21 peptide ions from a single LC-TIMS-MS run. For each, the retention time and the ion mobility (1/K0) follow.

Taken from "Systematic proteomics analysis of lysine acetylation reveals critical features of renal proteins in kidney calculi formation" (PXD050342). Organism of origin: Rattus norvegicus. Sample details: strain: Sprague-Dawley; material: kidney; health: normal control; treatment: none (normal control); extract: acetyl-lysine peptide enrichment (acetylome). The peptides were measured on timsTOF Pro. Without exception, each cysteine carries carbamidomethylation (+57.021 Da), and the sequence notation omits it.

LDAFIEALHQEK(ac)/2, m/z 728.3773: 44.3 min, 1/K0 1.007
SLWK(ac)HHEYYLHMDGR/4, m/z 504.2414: 26.0 min, 1/K0 0.848
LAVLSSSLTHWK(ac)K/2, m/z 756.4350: 38.3 min, 1/K0 1.130
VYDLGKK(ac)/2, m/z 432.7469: 16.3 min, 1/K0 0.806
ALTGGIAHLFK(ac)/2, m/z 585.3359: 46.8 min, 1/K0 0.920
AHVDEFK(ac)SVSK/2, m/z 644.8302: 14.8 min, 1/K0 0.983
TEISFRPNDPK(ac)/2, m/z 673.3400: 26.6 min, 1/K0 0.965
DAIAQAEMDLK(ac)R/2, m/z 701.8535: 38.1 min, 1/K0 1.000
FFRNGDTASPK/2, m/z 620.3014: 16.7 min, 1/K0 0.977
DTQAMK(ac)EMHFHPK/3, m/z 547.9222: 18.8 min, 1/K0 0.831
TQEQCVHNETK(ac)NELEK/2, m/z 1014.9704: 10.9 min, 1/K0 1.189
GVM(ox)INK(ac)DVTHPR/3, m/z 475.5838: 17.5 min, 1/K0 0.785
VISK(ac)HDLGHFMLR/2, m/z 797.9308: 35.1 min, 1/K0 1.103
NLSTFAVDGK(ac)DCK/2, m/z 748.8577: 28.2 min, 1/K0 1.039
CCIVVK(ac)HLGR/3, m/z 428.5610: 22.1 min, 1/K0 0.768
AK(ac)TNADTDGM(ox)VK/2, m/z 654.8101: 7.9 min, 1/K0 0.971
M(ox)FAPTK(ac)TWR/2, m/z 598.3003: 28.2 min, 1/K0 0.890
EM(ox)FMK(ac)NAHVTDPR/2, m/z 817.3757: 19.6 min, 1/K0 1.058
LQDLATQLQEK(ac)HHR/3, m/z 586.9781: 21.1 min, 1/K0 0.864
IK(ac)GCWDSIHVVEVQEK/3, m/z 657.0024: 35.6 min, 1/K0 0.942
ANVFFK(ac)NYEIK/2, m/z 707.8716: 42.2 min, 1/K0 0.990